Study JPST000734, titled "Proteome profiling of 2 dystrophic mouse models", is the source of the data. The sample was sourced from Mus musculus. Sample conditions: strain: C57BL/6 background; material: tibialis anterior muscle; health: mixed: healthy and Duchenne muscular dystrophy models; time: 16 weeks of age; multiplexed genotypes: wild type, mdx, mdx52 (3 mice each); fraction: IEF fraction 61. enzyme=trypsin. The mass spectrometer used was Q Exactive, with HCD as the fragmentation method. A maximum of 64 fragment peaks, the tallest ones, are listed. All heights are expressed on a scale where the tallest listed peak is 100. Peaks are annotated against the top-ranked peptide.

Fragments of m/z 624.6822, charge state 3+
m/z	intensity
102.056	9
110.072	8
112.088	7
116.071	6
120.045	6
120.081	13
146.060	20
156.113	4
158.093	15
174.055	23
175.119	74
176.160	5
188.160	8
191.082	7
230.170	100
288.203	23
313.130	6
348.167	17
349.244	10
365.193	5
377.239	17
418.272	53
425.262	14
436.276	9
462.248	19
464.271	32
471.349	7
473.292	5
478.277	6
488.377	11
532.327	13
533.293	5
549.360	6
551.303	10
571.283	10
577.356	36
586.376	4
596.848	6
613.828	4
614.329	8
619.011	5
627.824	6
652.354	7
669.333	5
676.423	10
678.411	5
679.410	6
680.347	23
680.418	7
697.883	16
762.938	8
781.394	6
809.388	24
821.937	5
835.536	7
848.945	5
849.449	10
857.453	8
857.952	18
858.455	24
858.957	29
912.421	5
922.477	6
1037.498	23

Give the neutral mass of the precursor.
1871.025 Da; that is (m/z − 1.00728) times 3.

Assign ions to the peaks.
175.12 y1
365.19 y2
478.28 y3
835.54 y4
418.27 y4++
532.33 y6++
596.85 y7++
377.24 b1
464.27 b2
551.30 b3
680.35 b4
809.39 b5
922.48 b6
1037.50 b7
697.88 b8++
158.09 y1-NH3
348.17 y2-NH3
533.29 b3-H2O
349.24 a1
436.28 a2
652.35 a4
781.39 a5
619.01 precursor-NH3+++
471.35 int(K[TMT6plex]L)
473.29 int(DK[TMT6plex])
586.38 int(LDK[TMT6plex])
102.06 immonium E
112.09 immonium R-NH3
120.08 immonium F
230.17 tag ion

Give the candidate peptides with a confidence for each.
[TMT6plex]-FSSEELDK[TMT6plex]LW[Trp->Kynurenin]R (fairly confident, 90%)

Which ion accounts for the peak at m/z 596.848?
mz=596.848; ion=y7++; description=the last 7 residues (ELDKLWR), charge 2+

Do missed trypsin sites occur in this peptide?
1; cleavage was missed after K8.